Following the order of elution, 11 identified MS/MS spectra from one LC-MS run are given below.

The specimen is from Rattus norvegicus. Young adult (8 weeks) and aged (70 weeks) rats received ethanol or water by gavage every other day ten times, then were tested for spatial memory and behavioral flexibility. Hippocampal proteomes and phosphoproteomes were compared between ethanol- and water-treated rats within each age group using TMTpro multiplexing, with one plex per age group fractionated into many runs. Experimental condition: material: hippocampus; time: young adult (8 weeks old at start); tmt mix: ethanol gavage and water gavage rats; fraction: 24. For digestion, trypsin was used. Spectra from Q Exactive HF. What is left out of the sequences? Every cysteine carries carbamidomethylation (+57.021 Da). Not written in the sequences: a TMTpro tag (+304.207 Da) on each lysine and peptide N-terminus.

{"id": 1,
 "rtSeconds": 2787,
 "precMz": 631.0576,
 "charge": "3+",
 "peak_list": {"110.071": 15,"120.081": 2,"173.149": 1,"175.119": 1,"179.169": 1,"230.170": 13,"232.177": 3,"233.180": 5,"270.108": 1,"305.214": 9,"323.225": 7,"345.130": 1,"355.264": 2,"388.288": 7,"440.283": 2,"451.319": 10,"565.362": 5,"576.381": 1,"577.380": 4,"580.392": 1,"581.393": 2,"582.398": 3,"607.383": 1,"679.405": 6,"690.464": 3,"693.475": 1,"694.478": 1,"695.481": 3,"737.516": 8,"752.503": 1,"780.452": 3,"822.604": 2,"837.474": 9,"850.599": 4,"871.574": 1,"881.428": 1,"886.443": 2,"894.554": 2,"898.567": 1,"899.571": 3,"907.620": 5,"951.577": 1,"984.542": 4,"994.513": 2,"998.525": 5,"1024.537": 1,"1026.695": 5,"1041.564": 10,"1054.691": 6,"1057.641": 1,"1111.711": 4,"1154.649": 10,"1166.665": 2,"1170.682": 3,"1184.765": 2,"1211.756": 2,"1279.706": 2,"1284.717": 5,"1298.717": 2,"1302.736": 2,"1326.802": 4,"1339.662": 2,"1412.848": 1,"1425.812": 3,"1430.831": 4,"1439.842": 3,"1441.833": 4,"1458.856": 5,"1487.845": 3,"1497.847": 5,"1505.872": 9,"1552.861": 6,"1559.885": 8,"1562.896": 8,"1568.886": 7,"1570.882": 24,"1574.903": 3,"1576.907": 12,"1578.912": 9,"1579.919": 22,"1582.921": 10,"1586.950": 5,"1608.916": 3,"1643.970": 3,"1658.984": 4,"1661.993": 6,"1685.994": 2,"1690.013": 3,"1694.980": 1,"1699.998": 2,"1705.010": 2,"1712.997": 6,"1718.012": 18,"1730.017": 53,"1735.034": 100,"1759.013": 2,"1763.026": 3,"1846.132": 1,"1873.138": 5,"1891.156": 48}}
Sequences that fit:
* KLGFGTNNK (prob. 0.90)
Modified residues: only the fixed ones; Bond coverage: 8 of 8; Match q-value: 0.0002
Fragment matches:
120.081	imm(F)
305.214	whole tag
451.319	y1
565.362	y2
679.405	y3
737.516	b1
780.452	y4
822.604	a2
837.474	y5
850.599	b2
907.620	b3
984.542	y6
1024.537	y7-NH3
1026.695	a4
1041.564	y7
1054.691	b4
1111.711	b5
1154.649	y8
1326.802	b7
1891.156	precursor

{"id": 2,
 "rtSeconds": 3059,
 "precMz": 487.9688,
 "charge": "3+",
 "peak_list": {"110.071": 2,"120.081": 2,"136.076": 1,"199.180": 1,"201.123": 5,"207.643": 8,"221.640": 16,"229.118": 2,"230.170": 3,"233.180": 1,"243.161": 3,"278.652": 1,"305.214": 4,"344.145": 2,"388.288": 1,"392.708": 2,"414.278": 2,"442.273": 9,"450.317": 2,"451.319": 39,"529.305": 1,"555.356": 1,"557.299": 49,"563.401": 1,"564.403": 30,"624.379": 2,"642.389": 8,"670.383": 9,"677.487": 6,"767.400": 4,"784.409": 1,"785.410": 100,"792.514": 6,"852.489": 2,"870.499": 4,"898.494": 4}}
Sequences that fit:
* HDLDIIK (prob. 0.99)
Modified residues: only the fixed ones; Bond coverage: 6 of 6; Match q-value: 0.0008
Fragment matches:
110.071	imm(H)
201.123	internal-DL-CO
221.640	b1(2+)
229.118	internal-DL
305.214	whole tag
344.145	internal-DLD
414.278	a1
442.273	b1
451.319	y1
529.305	a2
557.299	b2
564.403	y2
642.389	a3
670.383	b3
677.487	y3
767.400	b4-H2O
785.410	b4
792.514	y4
870.499	a5
898.494	b5

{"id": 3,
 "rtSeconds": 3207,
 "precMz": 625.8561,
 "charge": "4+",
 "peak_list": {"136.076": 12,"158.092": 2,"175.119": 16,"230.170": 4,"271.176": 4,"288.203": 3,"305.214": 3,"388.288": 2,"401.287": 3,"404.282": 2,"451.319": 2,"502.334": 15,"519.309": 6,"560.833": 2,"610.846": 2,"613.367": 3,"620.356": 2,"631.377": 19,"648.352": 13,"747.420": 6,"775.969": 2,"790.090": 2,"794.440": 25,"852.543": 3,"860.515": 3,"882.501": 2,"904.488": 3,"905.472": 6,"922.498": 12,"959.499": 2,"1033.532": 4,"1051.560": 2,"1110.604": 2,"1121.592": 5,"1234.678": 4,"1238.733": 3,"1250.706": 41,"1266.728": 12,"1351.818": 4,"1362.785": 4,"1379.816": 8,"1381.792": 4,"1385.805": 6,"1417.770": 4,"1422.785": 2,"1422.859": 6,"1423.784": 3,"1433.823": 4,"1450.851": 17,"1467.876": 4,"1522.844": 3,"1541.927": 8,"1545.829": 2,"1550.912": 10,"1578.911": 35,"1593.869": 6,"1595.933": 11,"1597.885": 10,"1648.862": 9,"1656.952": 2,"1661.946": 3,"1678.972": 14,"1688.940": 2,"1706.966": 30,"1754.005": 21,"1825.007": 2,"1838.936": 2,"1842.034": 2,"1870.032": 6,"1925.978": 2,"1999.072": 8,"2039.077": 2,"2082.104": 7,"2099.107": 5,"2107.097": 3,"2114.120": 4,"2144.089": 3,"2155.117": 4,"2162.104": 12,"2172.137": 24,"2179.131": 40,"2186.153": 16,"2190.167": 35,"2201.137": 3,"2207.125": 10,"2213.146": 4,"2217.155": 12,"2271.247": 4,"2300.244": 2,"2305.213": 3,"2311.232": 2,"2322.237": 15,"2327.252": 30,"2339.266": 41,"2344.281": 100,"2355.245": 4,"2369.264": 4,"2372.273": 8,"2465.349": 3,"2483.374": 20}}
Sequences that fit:
* KDREELAQQYETILR (prob. 0.99)
Modified residues: only the fixed ones; Bond coverage: 11 of 14; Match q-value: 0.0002
Fragment matches:
136.076	imm(Y)
158.092	y1-NH3
175.119	y1
271.176	y2-NH3
288.203	y2
305.214	whole tag
401.287	y3
502.334	y4
560.833	b4-NH3(2+)
613.367	y5-H2O
631.377	y5
794.440	y6
852.543	b2
904.488	y7-H2O
905.472	y7-NH3
922.498	y7
1033.532	y8-NH3
1121.592	y9
1234.678	y10
1238.733	a5
1250.706	precursor(2+)
1266.728	b5
1351.818	a6
1362.785	b6-NH3
1379.816	b6
1422.859	a7
1433.823	b7-NH3
1450.851	b7
1550.912	a8
1578.911	b8
1648.862	y13
1678.972	a9
1706.966	b9
1842.034	a10
1870.032	b10
1999.072	b11
2082.104	b12-H2O

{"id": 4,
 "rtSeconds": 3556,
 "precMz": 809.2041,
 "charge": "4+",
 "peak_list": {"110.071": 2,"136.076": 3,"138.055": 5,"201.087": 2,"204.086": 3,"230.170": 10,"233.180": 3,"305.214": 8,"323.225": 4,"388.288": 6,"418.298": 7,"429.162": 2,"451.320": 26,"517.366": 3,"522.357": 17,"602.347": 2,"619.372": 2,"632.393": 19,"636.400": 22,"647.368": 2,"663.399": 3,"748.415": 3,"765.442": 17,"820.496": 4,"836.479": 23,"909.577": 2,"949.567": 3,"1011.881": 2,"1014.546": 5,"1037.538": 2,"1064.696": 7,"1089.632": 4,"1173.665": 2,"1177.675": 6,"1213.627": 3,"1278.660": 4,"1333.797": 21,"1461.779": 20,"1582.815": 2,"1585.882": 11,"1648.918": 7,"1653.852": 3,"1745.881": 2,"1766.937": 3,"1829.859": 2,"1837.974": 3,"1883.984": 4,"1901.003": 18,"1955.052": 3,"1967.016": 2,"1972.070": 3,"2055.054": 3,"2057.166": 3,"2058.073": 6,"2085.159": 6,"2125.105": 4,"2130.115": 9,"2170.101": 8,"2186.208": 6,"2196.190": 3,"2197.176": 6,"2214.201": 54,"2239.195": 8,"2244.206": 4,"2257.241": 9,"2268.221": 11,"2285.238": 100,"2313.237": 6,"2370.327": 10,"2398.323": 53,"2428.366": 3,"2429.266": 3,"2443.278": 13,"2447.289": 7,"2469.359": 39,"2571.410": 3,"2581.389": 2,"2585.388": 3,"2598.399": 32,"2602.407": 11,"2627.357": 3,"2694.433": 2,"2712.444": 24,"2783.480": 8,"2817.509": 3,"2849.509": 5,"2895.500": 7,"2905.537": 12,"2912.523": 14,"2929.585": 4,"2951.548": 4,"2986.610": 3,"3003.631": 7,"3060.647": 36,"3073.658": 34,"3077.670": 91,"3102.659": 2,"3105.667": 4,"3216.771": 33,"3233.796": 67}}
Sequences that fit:
* IVDKPGDHDRETLEAIAENAK (prob. 0.99)
Modified residues: only the fixed ones; Bond coverage: 15 of 20; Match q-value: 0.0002
Fragment matches:
110.071	imm(H)
201.087	internal-EA
305.214	whole tag
418.298	b1
451.320	y1
517.366	b2
522.357	y2
619.372	y3-NH3
632.393	b3
636.400	y3
748.415	y4-NH3
765.442	y4
836.479	y5
949.567	y6
1064.696	b4
1333.797	b7
1585.882	b9
1648.918	y12
1883.984	y14-NH3
1901.003	y14
1955.052	b12-NH3
1972.070	b12
2055.054	y16-H2O
2057.166	a13
2085.159	b13
2170.101	y17
2186.208	a14
2196.190	b14-H2O
2197.176	b14-NH3
2214.201	b14
2257.241	a15
2268.221	b15-NH3
2285.238	b15
2370.327	a16
2398.323	b16
2469.359	b17
2581.389	b18-NH3
2585.388	y18-NH3
2598.399	b18
2602.407	y18
2694.433	b19-H2O
2712.444	b19
2783.480	b20
3233.796	precursor

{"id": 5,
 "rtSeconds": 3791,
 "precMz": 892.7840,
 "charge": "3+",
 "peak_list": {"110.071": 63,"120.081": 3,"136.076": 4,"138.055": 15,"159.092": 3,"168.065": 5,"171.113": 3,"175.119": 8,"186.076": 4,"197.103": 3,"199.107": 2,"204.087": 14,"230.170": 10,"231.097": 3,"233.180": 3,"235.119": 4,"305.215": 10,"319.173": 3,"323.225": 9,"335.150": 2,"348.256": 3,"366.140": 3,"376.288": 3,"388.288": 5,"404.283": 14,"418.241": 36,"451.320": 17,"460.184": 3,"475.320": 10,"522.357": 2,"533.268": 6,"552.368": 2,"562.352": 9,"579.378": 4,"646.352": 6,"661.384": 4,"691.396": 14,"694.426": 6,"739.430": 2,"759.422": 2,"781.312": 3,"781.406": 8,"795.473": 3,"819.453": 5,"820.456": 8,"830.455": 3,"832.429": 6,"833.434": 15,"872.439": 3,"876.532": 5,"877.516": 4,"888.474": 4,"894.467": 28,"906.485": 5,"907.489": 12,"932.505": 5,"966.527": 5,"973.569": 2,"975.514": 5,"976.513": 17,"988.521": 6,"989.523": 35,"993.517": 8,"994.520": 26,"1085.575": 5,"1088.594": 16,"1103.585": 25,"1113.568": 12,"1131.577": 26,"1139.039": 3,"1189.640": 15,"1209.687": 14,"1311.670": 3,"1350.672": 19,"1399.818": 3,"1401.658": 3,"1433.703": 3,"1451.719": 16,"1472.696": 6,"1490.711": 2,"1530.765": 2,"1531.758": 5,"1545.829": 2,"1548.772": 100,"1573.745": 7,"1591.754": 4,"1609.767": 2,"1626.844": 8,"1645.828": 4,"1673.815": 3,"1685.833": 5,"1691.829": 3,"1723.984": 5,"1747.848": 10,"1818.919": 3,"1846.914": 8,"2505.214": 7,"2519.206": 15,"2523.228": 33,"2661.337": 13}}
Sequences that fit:
* VASEQSSHPTCTVGVWIDVGSR (prob. 0.99)
Modified residues: only the fixed ones; Bond coverage: 14 of 21; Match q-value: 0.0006
Fragment matches:
110.071	imm(H)
159.092	imm(W)
175.119	y1
305.215	whole tag
319.173	y3
376.288	a1
404.283	b1
418.241	y4
460.184	internal-PTCT
475.320	b2
533.268	y5
562.352	b3
646.352	y6
691.396	b4
819.453	b5
832.429	y7
888.474	b6-H2O
906.485	b6
975.514	b7-H2O
988.521	y9
993.517	b7

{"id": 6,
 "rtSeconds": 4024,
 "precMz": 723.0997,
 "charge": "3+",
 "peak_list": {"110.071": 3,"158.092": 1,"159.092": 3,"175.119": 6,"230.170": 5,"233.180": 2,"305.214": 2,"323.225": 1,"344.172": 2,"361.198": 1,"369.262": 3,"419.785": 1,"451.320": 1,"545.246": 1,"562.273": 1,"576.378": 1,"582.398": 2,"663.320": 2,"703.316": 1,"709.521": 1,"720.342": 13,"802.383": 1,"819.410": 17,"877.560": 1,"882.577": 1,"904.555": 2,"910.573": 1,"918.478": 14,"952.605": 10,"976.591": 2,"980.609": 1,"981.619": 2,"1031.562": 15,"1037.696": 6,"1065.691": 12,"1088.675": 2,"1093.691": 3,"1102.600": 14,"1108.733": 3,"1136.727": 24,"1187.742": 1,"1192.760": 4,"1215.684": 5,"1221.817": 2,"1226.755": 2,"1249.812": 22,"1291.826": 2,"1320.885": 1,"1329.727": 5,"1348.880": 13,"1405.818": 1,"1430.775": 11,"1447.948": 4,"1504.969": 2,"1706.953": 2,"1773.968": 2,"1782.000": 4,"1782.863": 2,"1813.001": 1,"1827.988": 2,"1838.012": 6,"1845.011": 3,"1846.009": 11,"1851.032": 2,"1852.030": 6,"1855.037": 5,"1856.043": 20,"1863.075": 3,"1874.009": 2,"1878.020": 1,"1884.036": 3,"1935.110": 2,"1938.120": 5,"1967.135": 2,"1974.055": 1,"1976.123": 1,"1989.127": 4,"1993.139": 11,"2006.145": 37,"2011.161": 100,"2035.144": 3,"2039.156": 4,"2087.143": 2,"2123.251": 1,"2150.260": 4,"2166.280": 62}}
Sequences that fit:
* KTNLALVVGTNSWR (prob. 0.99)
Modified residues: only the fixed ones; Bond coverage: 12 of 13; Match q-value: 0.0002
Fragment matches:
158.092	y1-NH3
159.092	imm(W)
175.119	y1
305.214	whole tag
344.172	y2-NH3
361.198	y2
369.262	b1(2+)
419.785	b2(2+)
545.246	y4-NH3
562.273	y4
663.320	y5
703.316	y6-NH3
709.521	a1
720.342	y6
802.383	y7-NH3
819.410	y7
918.478	y8
952.605	b3
1031.562	y9
1037.696	a4
1065.691	b4
1102.600	y10
1108.733	a5
1136.727	b5
1215.684	y11
1221.817	a6
1249.812	b6
1320.885	a7
1329.727	y12
1348.880	b7
1430.775	y13
1447.948	b8
1504.969	b9

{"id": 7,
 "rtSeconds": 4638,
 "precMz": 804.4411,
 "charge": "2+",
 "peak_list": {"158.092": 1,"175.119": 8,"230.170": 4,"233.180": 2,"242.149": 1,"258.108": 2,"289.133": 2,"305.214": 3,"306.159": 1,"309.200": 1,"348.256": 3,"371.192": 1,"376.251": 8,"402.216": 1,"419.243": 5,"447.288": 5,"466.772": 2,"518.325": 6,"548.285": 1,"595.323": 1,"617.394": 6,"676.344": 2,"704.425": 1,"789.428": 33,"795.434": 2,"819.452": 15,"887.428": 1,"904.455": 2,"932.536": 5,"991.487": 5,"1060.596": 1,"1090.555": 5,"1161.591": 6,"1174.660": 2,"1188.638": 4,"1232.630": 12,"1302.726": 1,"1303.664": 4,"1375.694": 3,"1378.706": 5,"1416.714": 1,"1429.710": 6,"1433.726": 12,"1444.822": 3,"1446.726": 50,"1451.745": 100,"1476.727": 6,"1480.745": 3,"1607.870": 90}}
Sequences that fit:
* AAAVSDIQELMR (prob. 0.99)
Modified residues: only the fixed ones; Bond coverage: 11 of 11; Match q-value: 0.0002
Fragment matches:
158.092	y1-NH3
175.119	y1
242.149	internal-AAV
289.133	y2-NH3
305.214	whole tag
306.159	y2
348.256	a1
371.192	internal-IQE
376.251	b1
402.216	y3-NH3
419.243	y3
447.288	b2
518.325	b3
548.285	y4
617.394	b4
676.344	y5
704.425	b5
789.428	y6
795.434	precursor-H2O(2+)
819.452	b6
887.428	y7-NH3
904.455	y7
932.536	b7
991.487	y8
1060.596	b8
1090.555	y9
1161.591	y10
1232.630	y11
1302.726	b10
1607.870	precursor

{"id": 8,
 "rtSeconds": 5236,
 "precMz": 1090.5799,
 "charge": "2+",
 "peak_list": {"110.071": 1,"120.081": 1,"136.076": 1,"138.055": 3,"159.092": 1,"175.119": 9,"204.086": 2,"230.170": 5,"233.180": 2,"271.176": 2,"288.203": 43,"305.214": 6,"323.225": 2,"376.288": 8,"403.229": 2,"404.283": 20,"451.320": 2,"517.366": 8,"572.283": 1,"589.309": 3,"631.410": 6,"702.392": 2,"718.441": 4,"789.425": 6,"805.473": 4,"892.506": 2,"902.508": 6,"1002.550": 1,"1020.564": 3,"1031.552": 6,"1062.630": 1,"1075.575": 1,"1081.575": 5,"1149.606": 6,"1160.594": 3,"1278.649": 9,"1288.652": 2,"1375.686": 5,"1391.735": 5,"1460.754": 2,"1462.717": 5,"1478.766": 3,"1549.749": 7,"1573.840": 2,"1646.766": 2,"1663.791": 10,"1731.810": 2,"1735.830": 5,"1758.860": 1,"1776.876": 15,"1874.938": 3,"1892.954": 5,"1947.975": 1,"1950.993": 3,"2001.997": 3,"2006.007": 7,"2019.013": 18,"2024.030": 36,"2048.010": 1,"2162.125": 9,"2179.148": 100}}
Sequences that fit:
* VLNSSSQEEISIWDIR (prob. 0.99)
Modified residues: only the fixed ones; Bond coverage: 15 of 15; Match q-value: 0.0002
Fragment matches:
159.092	imm(W)
175.119	y1
271.176	y2-NH3
288.203	y2
305.214	whole tag
376.288	a1
403.229	y3
404.283	b1
517.366	b2
572.283	y4-NH3
589.309	y4
631.410	b3
702.392	y5
718.441	b4
789.425	y6
805.473	b5
892.506	b6
902.508	y7
1002.550	b7-H2O
1020.564	b7
1031.552	y8
1081.575	precursor-H2O(2+)
1149.606	b8
1160.594	y9
1278.649	b9
1288.652	y10
1375.686	y11
1391.735	b10
1460.754	b11-H2O
1462.717	y12
1478.766	b11
1549.749	y13
1573.840	b12-H2O
1646.766	y14-NH3
1663.791	y14
1758.860	y15-H2O
1776.876	y15
1874.938	b14-H2O
1892.954	b14

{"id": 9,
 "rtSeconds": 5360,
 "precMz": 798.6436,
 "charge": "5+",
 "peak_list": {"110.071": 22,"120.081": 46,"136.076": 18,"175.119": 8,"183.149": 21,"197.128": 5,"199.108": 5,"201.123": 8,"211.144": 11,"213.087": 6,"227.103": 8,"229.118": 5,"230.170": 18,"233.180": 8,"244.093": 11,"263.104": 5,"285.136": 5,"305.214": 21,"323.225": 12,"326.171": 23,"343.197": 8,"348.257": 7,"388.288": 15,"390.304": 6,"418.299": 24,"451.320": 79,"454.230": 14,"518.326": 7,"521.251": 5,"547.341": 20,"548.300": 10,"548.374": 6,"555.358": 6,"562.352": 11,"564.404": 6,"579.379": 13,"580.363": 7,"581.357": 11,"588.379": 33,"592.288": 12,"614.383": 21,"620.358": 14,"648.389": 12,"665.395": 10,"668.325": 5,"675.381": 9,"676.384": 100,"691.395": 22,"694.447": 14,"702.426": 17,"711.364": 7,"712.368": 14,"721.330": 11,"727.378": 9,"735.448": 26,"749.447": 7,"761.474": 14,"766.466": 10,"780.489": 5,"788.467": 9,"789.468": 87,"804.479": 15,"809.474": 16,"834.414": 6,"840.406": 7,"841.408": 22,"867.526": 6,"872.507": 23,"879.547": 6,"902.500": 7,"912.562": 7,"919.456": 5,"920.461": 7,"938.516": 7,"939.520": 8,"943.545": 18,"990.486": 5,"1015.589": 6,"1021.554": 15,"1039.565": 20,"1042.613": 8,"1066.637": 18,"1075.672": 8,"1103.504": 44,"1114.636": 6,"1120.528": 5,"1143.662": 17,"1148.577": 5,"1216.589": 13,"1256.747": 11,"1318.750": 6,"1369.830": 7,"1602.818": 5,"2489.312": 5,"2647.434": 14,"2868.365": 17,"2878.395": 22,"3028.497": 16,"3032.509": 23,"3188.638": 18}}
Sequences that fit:
* IEEIPLDQVDIDKENEMLITVAHFHK (prob. 0.99)
Modified residues: only the fixed ones; Bond coverage: 15 of 25; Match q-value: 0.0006
Fragment matches:
110.071	imm(H)
120.081	imm(F)
305.214	whole tag
326.171	internal-PLD
390.304	a1
418.299	b1
451.320	y1
454.230	internal-PLDQ
547.341	b2
588.379	y2
620.358	y8-NH3(2+)
648.389	a3
668.325	internal-PLDQVD
676.384	b3
735.448	y3
761.474	a4
789.468	b4
872.507	y4
943.545	y5
1042.613	y6
1114.636	b7
1143.662	y7
1256.747	y8
1369.830	y9
2489.312	b16

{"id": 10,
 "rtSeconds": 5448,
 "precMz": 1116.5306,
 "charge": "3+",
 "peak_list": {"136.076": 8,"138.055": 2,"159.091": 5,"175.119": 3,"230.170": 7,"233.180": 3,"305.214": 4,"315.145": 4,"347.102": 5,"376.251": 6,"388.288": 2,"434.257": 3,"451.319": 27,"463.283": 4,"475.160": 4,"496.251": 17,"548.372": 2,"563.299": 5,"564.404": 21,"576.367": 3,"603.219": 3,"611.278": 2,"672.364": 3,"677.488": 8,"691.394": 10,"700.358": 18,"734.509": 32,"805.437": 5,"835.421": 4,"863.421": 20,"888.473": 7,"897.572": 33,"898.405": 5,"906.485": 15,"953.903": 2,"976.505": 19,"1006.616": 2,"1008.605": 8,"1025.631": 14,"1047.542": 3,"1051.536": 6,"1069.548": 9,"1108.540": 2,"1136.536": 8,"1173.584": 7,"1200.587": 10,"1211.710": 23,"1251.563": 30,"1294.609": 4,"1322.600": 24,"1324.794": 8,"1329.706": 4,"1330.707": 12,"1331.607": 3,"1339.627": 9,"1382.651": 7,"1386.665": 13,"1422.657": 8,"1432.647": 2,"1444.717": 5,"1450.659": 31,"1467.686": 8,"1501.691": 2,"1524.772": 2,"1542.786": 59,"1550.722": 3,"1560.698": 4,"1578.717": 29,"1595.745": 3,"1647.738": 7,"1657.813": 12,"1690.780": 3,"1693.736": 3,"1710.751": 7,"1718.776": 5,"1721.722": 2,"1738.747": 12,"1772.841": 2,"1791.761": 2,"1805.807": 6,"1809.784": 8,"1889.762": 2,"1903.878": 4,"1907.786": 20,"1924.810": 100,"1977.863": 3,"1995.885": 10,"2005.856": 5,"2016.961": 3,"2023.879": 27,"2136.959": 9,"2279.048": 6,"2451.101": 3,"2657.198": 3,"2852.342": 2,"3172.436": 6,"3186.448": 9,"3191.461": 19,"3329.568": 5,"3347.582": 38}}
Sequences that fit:
* ASIDNTYMMLMDDPDKWTDYASR (prob. 0.99)
Modified residues: only the fixed ones; Bond coverage: 18 of 22; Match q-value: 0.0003
Fragment matches:
136.076	imm(Y)
159.091	imm(W)
175.119	y1
305.214	whole tag
376.251	b1
463.283	b2
496.251	y4
548.372	a3
576.367	b3
611.278	y5
691.394	b4
805.437	b5
888.473	b6-H2O
898.405	y7
906.485	b6
1047.542	internal-PDKWTD
1051.536	b7-H2O
1069.548	b7
1200.587	b8
1330.707	y8
1444.717	b10
1524.772	y10-H2O
1542.786	y10
1578.717	b22-NH3(2+)
1657.813	y11
1690.780	b12
1772.841	y12
1805.807	b13
1903.878	y13
2016.961	y14
2279.048	y16
2657.198	y19
2852.342	b19
3347.582	precursor

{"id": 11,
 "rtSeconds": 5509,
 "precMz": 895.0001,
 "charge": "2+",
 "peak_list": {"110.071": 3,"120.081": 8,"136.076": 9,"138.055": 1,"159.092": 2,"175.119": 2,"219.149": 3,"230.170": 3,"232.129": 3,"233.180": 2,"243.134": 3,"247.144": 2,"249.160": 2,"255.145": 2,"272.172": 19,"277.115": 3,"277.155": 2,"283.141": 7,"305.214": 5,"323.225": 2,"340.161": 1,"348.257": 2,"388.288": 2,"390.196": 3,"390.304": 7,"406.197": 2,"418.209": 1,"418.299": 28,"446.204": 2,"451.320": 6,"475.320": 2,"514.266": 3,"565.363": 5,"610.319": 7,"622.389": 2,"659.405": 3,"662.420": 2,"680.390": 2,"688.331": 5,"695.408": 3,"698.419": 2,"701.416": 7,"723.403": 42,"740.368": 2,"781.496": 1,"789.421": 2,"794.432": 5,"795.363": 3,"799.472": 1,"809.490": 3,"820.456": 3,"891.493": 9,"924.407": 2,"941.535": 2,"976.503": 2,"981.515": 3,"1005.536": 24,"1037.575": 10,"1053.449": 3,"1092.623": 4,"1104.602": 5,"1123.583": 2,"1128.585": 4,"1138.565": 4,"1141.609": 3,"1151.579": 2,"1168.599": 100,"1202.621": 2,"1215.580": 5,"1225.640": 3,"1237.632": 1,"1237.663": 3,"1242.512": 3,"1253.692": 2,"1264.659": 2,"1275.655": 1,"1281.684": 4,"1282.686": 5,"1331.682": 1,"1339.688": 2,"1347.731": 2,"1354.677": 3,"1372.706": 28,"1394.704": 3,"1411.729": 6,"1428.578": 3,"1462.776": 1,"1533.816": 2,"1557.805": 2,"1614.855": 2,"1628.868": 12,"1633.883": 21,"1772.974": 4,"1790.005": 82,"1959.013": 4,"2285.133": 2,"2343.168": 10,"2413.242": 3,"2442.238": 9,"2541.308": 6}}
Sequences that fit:
* LPFFWNDNK (prob. 0.90)
Modified residues: only the fixed ones; Bond coverage: 7 of 8; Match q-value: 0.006
Fragment matches:
120.081	imm(F)
159.092	imm(W)
305.214	whole tag
390.304	a1
418.299	b1
451.320	y1
565.363	y2
662.420	b3
680.390	y3
781.496	a4
794.432	y4
809.490	b4
1354.677	y8-NH3